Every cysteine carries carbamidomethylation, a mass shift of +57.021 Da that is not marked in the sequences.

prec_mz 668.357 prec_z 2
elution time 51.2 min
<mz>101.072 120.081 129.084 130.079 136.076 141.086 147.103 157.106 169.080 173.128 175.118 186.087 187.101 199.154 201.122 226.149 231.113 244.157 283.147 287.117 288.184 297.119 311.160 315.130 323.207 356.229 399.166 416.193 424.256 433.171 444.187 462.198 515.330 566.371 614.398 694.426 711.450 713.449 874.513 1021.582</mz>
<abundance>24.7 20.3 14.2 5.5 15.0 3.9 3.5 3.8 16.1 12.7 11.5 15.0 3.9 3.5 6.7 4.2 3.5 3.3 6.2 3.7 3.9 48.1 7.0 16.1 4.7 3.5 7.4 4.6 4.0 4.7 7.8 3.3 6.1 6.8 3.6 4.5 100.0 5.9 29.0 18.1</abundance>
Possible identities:
* EGQFYPVNLLR: 0.99
Molecular formula: C62H94N16O17 | Explained intensity: 71% | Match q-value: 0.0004 | Protein: Xylosyl- and glucuronyltransferase LARGE1 (Large1, Q9Z1M7) | Position in protein: 537-547 | Organism: Mus musculus | Precursor neutral mass: 1334.699 Da | Order taken from the database: E1-Q3, N8-L10
What each peak is: imm(Q) = 101.072; imm(F) = 120.081; imm(Y) = 136.076; y1-H2O = 157.106; y1 = 175.118; int. GQ = 186.087; b3-H2O = 297.119; b3 = 315.130; y6^2 = 356.229; int. PVNL = 424.256; b4-H2O = 444.187; b4 = 462.198; y4 = 515.330; y5 = 614.398; y6-NH3 = 694.426; y6 = 711.450; y7 = 874.513; y8 = 1021.582

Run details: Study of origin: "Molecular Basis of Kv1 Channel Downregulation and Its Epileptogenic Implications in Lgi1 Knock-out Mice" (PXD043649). Taxonomy: Mus musculus. The sample: extract: anti-Kv1.2 immunoprecipitate (CHAPS-solubilised). Digestion protease: trypsin. MS used: Q Exactive.